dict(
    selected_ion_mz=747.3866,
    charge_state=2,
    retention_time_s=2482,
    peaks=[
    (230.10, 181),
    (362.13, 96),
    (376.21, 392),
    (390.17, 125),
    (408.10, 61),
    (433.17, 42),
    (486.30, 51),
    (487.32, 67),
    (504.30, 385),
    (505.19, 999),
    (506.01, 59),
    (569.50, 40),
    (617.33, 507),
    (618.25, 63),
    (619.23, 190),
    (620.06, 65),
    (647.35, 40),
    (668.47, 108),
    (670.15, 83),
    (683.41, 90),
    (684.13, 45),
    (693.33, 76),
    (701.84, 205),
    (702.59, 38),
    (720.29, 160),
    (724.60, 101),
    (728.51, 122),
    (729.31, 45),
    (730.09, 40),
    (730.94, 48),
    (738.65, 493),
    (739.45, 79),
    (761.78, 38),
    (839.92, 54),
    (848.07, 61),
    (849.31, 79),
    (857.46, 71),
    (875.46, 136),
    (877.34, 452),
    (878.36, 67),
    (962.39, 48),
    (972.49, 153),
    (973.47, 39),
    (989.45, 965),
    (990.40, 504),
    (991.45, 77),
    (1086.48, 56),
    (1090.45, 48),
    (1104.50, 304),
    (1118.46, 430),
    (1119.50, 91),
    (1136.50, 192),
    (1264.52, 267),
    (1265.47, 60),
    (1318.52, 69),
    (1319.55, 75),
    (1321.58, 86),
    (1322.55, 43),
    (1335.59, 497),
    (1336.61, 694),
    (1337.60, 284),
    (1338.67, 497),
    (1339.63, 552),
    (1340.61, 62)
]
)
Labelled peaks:
a1: 362.13
y1: 376.21
b1: 390.17
y2: 504.30
b2: 505.19
b2 iso1: 506.01
y3: 617.33
y3 iso1: 618.25
b3: 619.23
b3 iso1: 620.06
a4: 720.29
p-H2O++: 738.65
a5: 849.31
y5-H2O: 857.46
y5: 875.46
b5: 877.34
b5 iso1: 878.36
a6: 962.39
y6-NH3 or b6-H2O: 972.49
y6: 989.45
y7-H2O: 1086.48
a7: 1090.45
y7: 1104.50
b7: 1118.46
b7 iso1: 1119.50
Suggested sequence: (tmt)-C(cam)DNEEIQK(tmt)
Posterior probability: 0.99
Alternatives: -
Formula: C56[13C]8H106N14[15N]2O22S | Calculated mass: 1492.7597 Da | Precursor mass error: -0.7 ppm | Explained intensity: 53% | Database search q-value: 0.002 | Species: Mus musculus | Precursor neutral mass: 1492.759 Da | Order not fixed by the main ion series: none

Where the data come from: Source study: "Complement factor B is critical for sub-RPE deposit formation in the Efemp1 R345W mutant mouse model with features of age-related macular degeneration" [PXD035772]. Sample source (organism): Mus musculus. Whole eyes minus lens; reduction, alkylation, ethanol-chloroform precipitation, trypsin digestion, TMT11 labelling, pooled, high-pH reversed-phase fractionation into 12 fractions, SPS-MS3 on Orbitrap Fusion Lumos. Digestion was done with trypsin. The fragmentation method was CID, and the measurements were made on Orbitrap Fusion Lumos. The fragment scans are low resolution (about ±0.5 m/z).